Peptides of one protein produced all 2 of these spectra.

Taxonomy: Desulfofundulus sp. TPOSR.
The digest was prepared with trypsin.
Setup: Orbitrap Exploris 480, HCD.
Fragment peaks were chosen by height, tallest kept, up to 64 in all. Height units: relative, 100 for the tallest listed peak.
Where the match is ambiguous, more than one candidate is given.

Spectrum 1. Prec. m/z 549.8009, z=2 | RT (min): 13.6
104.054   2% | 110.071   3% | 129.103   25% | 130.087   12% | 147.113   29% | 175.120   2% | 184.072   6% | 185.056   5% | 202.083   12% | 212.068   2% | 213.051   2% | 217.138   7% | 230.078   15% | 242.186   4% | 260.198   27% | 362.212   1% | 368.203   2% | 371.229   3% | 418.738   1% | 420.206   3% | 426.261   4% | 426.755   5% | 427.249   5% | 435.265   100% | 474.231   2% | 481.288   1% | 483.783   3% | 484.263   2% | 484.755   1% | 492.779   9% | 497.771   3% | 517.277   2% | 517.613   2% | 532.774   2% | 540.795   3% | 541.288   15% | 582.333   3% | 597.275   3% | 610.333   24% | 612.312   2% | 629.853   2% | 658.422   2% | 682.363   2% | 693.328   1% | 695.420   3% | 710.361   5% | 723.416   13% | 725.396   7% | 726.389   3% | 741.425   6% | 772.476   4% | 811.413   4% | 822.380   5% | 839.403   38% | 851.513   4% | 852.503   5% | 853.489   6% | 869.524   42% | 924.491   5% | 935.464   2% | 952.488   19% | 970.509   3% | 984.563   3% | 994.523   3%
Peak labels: 147.11 y1 +K; 260.20 y2 +L; 658.42 y5 +RIE; 772.48 y6 +N; 869.52 y7 +P; 435.27 y7^2+; 492.78 y8^2+ +D; 230.08 b2 +ND; 597.28 b5 +PNR; 710.36 b6 +I; 839.40 b7 +E; 420.21 b7^2+; 952.49 b8 +L; 129.10 y1-18; 130.09 y1-17; 242.19 y2-18; 371.23 y3-18; 851.51 y7-18; 852.50 y7-17; 426.26 y7-18^2+; 426.76 y7-17^2+; 484.26 y8-17^2+; 212.07 b2-18; 213.05 b2-17; 693.33 b6-17; 822.38 b7-17; 935.46 b8-17; 202.08 a2; 682.36 a6; 811.41 a7; 924.49 a8; 540.80 parent-18^2+; 541.29 parent-17^2+; 368.20 internal PNR; 481.29 internal PNRI; 610.33 internal PNRIE; 723.42 internal PNRIEL
Suggested sequence: NDPNRIELK
Assignment confidence: 99%
Close rivals: none close

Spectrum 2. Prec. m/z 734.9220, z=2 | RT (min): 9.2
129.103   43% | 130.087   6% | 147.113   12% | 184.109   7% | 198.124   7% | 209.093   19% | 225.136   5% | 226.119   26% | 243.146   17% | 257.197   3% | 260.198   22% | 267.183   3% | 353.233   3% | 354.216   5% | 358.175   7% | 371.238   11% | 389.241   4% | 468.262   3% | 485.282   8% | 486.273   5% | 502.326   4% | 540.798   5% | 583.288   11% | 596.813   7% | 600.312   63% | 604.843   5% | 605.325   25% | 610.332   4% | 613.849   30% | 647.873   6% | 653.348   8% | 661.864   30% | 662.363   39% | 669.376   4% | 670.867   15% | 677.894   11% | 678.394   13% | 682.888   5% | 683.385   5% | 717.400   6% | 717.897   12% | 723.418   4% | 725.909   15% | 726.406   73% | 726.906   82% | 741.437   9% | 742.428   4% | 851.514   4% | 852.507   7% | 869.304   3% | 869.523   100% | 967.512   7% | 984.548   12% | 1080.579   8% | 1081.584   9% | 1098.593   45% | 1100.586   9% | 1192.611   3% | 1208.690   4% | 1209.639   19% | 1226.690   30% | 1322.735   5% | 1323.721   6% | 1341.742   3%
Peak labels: 147.11 y1 +K; 260.20 y2 +L; 389.24 y3 +E; 502.33 y4 +I; 869.52 y7 +PNR; 984.55 y8 +D; 1098.59 y9 +N; 1226.69 y10 +K; 613.85 y10^2+; 677.89 y11^2+ +K; 243.15 b2 +NK; 371.24 b3 +K; 485.28 b4 +N; 600.31 b5 +D; 967.51 b8 +PNR; 540.80 b9^2+ +I; 1209.64 b10 +E; 605.33 b10^2+; 1322.74 b11 +L; 661.86 b11^2+; 129.10 y1-18; 130.09 y1-17; 851.51 y7-18; 1208.69 y10-18; 604.84 y10-18^2+; 669.38 y11-17^2+; 225.14 b2-18; 226.12 b2-17; 353.23 b3-18; 354.22 b3-17; 468.26 b4-17; 583.29 b5-17; 1192.61 b10-17; 596.81 b10-17^2+; 653.35 b11-17^2+; 725.91 parent-18^2+; 726.41 parent-17^2+; 257.20 internal KK; 358.18 internal KND; 610.33 internal PNRIE; 723.42 internal PNRIEL; 662.36 b11^2+ isotope; 678.39 y11^2+ isotope; 726.91 parent-17^2+ isotope
Suggested sequence: NKKNDPNRIELK
Assignment confidence: 99%
Close rivals: none close

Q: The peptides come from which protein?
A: Large ribosomal subunit protein bL33 (rpmG, A0A1M6LZV6, Desulfofundulus thermosubterraneus).

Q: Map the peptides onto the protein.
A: NKKNDPNRIELK (22-33), NDPNRIELK (25-33).

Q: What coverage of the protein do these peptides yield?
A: Covered: 12 of 49 residues = 24%.